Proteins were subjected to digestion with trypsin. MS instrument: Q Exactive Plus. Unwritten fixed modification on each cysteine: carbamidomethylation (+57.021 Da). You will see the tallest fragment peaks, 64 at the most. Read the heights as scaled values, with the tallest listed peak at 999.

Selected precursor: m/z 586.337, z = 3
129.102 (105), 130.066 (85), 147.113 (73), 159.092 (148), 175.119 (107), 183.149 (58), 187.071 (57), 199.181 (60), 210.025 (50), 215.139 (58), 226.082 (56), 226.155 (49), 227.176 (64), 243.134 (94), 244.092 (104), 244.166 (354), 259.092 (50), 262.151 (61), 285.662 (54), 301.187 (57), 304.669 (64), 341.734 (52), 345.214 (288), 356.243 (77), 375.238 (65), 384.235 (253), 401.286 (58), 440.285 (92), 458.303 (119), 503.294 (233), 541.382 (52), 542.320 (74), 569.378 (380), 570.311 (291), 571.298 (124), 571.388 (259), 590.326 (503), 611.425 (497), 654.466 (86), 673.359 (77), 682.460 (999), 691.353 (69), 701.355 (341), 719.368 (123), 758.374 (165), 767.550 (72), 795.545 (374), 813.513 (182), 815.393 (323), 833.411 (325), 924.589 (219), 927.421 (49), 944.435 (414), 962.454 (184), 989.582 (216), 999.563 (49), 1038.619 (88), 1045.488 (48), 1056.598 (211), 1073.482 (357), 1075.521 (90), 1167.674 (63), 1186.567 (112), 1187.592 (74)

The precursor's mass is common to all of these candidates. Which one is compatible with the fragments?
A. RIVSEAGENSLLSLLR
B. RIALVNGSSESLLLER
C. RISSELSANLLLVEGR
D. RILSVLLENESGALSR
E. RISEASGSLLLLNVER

D; RILSVLLENESGALSR.

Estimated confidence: 0.99
Identified fragments:
* 682.460 = b6
* 590.326 = y6
* 944.435 = y9-H2O
* 569.378 = b5
* 795.545 = b7
* 701.355 = y7-H2O
* 833.411 = y8
* 815.393 = y8-H2O
* 503.294 = y5
* 924.589 = b8
* 962.454 = y9
* 719.368 = y7
* 175.119 = y1
* 244.092 = int(EN)
* 243.134 = int(LE)
* 654.466 = a6
* 767.550 = a7
* 375.238 = y3
* 227.176 = int(IL)
* 1167.674 = b10
* 262.151 = y2
* 199.181 = int(IL-CO)
* 215.139 = int(LE-CO)
* 226.082 = int(EN-H2O)
* 341.734 = b6++
* 541.382 = a5